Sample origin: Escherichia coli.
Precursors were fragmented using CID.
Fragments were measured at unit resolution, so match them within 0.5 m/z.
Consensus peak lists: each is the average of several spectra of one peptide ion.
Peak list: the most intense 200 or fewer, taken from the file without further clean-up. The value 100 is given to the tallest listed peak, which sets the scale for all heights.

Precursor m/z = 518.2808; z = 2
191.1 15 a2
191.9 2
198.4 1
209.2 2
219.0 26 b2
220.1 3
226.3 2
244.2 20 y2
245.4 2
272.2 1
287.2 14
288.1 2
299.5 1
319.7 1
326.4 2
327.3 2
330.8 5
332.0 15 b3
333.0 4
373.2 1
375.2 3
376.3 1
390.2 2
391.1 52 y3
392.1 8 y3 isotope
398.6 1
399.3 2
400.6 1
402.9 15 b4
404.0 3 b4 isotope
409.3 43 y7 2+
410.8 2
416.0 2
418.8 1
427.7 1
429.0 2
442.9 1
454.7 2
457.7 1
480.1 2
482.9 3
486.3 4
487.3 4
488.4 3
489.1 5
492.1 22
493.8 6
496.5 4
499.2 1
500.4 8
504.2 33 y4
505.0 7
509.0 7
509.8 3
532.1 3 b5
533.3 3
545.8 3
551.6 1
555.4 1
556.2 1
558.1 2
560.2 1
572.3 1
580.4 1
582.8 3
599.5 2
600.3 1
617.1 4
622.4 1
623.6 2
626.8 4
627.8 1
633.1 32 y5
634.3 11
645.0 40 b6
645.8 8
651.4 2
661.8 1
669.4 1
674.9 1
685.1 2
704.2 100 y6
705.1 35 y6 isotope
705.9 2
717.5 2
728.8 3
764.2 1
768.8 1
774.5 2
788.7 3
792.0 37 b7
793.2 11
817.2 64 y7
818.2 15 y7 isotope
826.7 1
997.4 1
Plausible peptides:
- AFIAELM[Oxidation]PK (very high, 99%)
Modifications: oxidation on M7 | Chemical formula: C48H78N10O13S | Calculated monoisotopic mass: 1034.5471 Da | Cleavages seen: 6 of 8 | Taxon: Escherichia coli